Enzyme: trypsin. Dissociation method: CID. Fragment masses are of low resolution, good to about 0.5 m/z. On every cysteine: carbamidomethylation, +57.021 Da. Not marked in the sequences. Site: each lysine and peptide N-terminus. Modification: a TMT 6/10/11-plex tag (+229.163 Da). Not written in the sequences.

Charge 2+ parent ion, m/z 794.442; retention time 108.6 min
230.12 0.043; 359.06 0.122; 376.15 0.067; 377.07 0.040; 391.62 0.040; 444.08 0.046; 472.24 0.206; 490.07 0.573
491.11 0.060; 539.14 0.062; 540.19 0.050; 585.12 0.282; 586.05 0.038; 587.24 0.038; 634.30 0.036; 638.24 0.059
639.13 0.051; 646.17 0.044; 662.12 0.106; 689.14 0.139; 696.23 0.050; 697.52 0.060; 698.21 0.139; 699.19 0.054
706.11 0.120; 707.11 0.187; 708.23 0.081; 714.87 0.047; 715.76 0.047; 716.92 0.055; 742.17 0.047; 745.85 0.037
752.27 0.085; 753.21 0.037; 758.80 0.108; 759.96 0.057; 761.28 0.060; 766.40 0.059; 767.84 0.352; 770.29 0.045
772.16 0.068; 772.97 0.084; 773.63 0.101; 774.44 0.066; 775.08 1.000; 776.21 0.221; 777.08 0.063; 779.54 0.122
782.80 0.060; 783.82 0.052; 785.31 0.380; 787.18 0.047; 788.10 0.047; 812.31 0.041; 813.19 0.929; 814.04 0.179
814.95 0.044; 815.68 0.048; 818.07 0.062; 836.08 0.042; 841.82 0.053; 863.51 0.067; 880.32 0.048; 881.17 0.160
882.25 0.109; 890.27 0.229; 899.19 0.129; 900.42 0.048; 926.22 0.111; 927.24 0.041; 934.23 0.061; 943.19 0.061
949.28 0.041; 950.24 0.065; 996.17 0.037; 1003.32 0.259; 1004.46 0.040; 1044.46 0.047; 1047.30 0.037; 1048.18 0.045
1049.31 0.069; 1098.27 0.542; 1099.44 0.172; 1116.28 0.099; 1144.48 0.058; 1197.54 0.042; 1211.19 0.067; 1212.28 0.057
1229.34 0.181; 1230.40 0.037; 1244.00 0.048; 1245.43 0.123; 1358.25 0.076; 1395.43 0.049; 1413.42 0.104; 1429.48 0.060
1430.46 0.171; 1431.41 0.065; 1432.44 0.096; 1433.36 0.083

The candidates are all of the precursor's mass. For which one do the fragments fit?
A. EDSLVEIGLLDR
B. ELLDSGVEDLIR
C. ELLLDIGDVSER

Option C, ELLLDIGDVSER.

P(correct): 0.99
Annotated peaks: 359.06 [b1] | 444.08 [a2] | 472.24 [b2] | 490.07 [y4] | 491.11 [y4 M+1] | 585.12 [b3] | 586.05 [b3 M+1] | 662.12 [y6] | 698.21 [b4] | 699.19 [b4 M+1] | 775.08 [y7] | 776.21 [y7 M+1] | 785.31 [precursor-H2O++] | 813.19 [b5] | 814.04 [b5 M+1] | 890.27 [y8] | 926.22 [b6] | 927.24 [b6 M+1] | 1003.32 [y9] | 1004.46 [y9 M+1] | 1098.27 [b8] | 1099.44 [b8 M+1] | 1116.28 [y10] | 1197.54 [b9] | 1229.34 [y11] | 1230.40 [y11 M+1] | 1395.43 [b11-H2O] | 1413.42 [b11]